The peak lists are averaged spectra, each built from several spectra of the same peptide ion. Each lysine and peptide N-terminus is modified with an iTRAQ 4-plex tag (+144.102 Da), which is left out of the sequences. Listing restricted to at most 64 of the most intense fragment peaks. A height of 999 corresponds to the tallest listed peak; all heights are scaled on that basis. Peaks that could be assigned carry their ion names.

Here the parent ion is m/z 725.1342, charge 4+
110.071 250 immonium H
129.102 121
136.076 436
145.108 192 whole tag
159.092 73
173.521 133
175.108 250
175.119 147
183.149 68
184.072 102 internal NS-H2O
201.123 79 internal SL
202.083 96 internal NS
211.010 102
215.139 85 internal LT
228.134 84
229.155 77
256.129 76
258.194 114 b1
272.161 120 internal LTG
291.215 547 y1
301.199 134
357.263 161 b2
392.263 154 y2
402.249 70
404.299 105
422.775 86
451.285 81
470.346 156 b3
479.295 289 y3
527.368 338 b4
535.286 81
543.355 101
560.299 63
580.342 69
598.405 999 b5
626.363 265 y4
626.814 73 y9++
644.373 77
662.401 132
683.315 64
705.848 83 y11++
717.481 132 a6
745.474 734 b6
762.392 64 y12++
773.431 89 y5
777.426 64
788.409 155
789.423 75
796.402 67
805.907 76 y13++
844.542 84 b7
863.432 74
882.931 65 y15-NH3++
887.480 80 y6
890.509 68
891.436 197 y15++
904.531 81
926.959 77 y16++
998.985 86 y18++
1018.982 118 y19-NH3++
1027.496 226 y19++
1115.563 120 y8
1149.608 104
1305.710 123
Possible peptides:
1. LVLGAFVGGSAGNSLTGHNNNFFSTK	confident
Molecular formula: C124[13C]6H201N35[15N]2O38
Calculated monoisotopic mass: 2896.5075 Da
Intensity explained: 65%
Bond coverage: 21 of 25
Order not shown by the fragments: G9-S10, G12-N13, T16-G17

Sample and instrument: The sample derives from Plasmodium falciparum. Fragmentation method: HCD.